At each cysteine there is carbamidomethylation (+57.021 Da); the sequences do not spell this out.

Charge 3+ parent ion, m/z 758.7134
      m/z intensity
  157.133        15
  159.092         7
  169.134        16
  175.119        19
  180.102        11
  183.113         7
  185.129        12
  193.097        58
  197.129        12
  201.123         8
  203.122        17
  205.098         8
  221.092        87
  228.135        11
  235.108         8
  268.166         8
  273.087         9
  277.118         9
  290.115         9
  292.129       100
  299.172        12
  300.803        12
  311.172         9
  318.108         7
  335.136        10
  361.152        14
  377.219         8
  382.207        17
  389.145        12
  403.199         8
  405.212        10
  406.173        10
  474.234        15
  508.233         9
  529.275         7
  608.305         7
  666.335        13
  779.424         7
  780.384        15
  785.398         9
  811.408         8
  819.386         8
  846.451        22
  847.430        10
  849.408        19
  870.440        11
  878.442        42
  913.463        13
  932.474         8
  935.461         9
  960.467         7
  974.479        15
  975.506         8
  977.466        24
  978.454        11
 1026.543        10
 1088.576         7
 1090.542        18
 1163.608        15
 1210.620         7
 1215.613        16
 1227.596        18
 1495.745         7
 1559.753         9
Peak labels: b3 = 292.129, b2 = 221.092, a2 = 193.097, y15(2+) = 878.442, y8 = 977.466, y7 = 849.408, y1 = 175.119, y10 = 1227.596, y9 = 1090.542, int. NPVA = 382.207, int. PV-28 = 169.134, int. AL-28 = 157.133, y10-64 = 1163.608, y13(2+) = 780.384, y8-64 = 913.463, int. PVANFH = 666.335, int. AL = 185.129, int. ALN = 299.172, int. PV = 197.129, int. LN = 228.135, y9-64 = 1026.543, b4 = 405.212, int. NPV = 311.172, y13 = 1559.753, y3 = 508.233, y16(2+) = 935.461, int. YA = 235.108, a4 = 377.219, int. PVA = 268.166, y13-64 = 1495.745, int. PVANF = 529.275, imm W = 159.092
Sequences that fit:
1. GYALNPVANFHLQNGAVM(ox)WR (very strong, 99%)
Modifications: oxidation on M18
Chemical formula: C103H152N30O27S
Theoretical neutral mass: 2273.1164 Da
Error: +0.9 ppm
Share of listed intensity explained: 66%
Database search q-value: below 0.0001

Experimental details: The sample comes from Rattus norvegicus. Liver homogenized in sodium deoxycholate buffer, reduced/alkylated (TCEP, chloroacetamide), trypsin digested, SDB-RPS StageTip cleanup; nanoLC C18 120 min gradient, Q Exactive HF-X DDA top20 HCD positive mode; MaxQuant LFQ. The sample: strain: Sprague-Dawley; material: liver; treatment: none (standard diet alone); dose: 0 mg/kg body weight; medium: standard diet; time: 12 weeks. The digestion used trypsin. Fragmentation mode: HCD.